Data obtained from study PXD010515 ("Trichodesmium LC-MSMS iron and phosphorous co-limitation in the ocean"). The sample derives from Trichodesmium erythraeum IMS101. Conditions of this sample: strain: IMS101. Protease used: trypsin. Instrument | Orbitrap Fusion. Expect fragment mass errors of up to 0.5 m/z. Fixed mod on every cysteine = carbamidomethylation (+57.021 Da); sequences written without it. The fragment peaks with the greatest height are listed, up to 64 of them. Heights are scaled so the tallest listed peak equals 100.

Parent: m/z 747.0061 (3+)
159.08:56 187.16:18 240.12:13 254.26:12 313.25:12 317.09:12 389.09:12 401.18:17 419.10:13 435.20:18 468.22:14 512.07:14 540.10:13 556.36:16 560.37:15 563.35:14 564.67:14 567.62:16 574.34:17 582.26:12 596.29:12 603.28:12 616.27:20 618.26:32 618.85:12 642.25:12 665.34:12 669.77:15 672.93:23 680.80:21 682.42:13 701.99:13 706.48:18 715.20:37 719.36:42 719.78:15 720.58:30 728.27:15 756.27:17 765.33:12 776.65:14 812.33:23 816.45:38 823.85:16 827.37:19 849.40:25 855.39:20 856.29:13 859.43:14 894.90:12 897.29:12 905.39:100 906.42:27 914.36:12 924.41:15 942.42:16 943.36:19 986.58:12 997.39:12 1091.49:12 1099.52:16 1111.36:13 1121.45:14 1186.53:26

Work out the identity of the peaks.
435.20,y3 +CQK
582.26,y4 +F
812.33,y6 +TE
997.39,y8 +NA
1111.36,y9 +N
596.29,b5
855.39,b7 +CV
942.42,b8 +S
564.67,b9(2+) +W
765.33,b13(2+)
924.41,b8-H2O
669.77,b11-H2O(2+)
827.37,a7
159.08,imm(W)
856.29,b7 isotope

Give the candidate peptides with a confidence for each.
NRPVECVSWNNATEFCQK (0.99)

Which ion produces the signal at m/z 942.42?
What appears at m/z 942.42 is b8, namely the first 8 residues (NRPVECVS), charge 1+.

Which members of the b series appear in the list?
b5, b7, b8, b9 and b13.

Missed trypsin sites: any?
Missed cleavages: none.

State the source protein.
Serine/threonine protein kinase (Tery_4351, Q10WN1), residues 421 to 438.